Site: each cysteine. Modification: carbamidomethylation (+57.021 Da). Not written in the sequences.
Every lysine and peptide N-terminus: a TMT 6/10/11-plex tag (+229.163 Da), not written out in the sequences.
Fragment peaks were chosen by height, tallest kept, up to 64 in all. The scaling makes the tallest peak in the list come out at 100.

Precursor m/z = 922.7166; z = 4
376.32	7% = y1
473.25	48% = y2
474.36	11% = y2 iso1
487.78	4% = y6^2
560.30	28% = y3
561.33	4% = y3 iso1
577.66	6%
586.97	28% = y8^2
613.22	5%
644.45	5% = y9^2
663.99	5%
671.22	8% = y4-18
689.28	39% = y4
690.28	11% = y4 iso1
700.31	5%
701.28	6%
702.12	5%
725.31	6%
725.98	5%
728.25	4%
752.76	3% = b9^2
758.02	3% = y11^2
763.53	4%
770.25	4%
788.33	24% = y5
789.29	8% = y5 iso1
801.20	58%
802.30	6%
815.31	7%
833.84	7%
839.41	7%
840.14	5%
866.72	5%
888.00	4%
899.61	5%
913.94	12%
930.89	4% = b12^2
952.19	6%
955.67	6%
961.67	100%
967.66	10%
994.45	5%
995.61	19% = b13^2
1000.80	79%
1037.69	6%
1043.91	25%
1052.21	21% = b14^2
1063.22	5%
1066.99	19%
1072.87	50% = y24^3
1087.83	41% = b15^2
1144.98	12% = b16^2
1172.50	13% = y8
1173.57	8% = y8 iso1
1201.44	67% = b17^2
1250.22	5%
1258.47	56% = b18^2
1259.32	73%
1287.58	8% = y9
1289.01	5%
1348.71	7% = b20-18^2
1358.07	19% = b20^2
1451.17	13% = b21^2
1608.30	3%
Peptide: ENAEKDEDDVEQELANLDPTWVESPK (99%)
Modifications: only the fixed ones; Elemental formula: C151[13C]12H254N35[15N]3O58; Precursor mass error: -0.9 ppm; Share of listed intensity explained: 52%; From protein: SRSF protein kinase 2 (Srpk2, O54781); Position in protein: 355-380; Measured neutral mass: 3686.837 Da; Residues whose order the peaks leave open: E1-N2, A3-D9, V10-Q12, P19-T20

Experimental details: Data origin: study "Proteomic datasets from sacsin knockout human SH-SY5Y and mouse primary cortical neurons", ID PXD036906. The sample comes from Mus musculus. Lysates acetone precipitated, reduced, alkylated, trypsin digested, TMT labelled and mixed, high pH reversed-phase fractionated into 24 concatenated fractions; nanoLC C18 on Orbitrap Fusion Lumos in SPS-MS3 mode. Proteolysis: trypsin. Fragmentation mode: CID. MS2 resolution: low (0.5 m/z tolerance).